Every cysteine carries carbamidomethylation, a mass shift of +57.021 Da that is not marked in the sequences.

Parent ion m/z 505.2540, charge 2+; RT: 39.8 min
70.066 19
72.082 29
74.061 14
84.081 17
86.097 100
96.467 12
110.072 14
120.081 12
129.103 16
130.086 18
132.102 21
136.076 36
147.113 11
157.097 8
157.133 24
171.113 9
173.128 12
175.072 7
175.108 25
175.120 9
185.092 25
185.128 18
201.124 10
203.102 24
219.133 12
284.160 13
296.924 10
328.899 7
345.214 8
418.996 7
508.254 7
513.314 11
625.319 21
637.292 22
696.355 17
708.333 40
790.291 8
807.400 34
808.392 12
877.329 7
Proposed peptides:
1. TTVAEEGFR	99%
Modifications: none
Elemental formula: C43H68N12O16
Mass error: +5.8 ppm
Matched intensity: 35%
Bonds covered: 5 of 8
Protein: Mitochondrial carrier protein (WBGene00304347, A0A8R1V4N9)
Residues the ladder does not order: E6-F8
Ion assignments:
- 72.082: immonium V
- 74.061: a1
- 120.081: immonium F
- 175.108: a2
- 175.120: y1
- 185.092: b2-H2O
- 203.102: b2
- 284.160: b3-H2O
- 508.254: y4
- 637.292: y5
- 708.333: y6
- 807.400: y7

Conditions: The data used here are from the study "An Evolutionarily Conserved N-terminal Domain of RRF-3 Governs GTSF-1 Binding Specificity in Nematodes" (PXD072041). Organisms in this study: Caenorhabditis briggsae and Pristionchus pacificus. Conditions of this sample: material: whole animals (gravid adults); genotype: wild type; treatment: IgG control (rabbit IgG); time: adult; extract: immunoprecipitation. Enzymatic digestion was performed using trypsin. For these measurements the instrument was Q Exactive Plus and fragmentation was done by HCD.